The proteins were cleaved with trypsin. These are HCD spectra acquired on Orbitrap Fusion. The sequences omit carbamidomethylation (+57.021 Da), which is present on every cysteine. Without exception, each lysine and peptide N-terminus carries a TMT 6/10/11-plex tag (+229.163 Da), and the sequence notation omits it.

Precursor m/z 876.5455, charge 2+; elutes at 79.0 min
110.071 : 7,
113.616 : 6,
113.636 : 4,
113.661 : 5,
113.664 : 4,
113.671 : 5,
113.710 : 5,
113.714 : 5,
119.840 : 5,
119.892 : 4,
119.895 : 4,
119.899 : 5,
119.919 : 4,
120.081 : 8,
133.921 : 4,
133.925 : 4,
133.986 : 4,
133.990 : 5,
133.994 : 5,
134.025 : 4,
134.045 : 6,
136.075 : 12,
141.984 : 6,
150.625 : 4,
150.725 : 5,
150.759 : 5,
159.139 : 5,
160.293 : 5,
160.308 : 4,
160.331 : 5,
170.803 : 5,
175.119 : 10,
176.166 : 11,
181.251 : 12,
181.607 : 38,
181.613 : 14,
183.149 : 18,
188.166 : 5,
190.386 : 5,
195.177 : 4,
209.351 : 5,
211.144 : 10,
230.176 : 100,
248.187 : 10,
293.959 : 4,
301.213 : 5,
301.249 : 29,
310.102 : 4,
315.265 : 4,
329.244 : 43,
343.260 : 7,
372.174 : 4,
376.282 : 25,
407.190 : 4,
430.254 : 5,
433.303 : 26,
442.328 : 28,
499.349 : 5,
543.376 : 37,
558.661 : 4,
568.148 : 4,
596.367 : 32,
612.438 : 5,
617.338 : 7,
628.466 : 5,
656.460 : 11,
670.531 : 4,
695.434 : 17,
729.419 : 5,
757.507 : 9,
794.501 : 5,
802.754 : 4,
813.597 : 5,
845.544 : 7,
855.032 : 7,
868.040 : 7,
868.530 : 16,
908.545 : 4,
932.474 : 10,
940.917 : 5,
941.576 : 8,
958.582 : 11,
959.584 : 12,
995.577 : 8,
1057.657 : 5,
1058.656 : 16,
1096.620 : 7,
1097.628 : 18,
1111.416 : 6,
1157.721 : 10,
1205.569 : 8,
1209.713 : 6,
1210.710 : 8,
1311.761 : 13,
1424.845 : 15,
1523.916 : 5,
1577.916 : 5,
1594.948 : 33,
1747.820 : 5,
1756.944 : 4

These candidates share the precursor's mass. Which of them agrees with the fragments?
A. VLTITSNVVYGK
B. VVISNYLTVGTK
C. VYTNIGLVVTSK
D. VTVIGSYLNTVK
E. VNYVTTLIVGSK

Choice A (VLTITSNVVYGK).

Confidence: near certain, 99%
Fragment assignments:
m/z 136.075: imm. Y
m/z 301.249: a(1)
m/z 329.244: b(1)
m/z 376.282: y(1)
m/z 433.303: y(2)
m/z 442.328: b(2)
m/z 543.376: b(3)
m/z 596.367: y(3)
m/z 628.466: a(4)
m/z 656.460: b(4)
m/z 695.434: y(4)
m/z 757.507: b(5)
m/z 794.501: y(5)
m/z 868.040: precursor-NH3++
m/z 908.545: y(6)
m/z 958.582: b(7)
m/z 959.584: b(7) iso1
m/z 995.577: y(7)
m/z 1057.657: b(8)
m/z 1096.620: y(8)
m/z 1209.713: y(9)
m/z 1210.710: y(9) iso1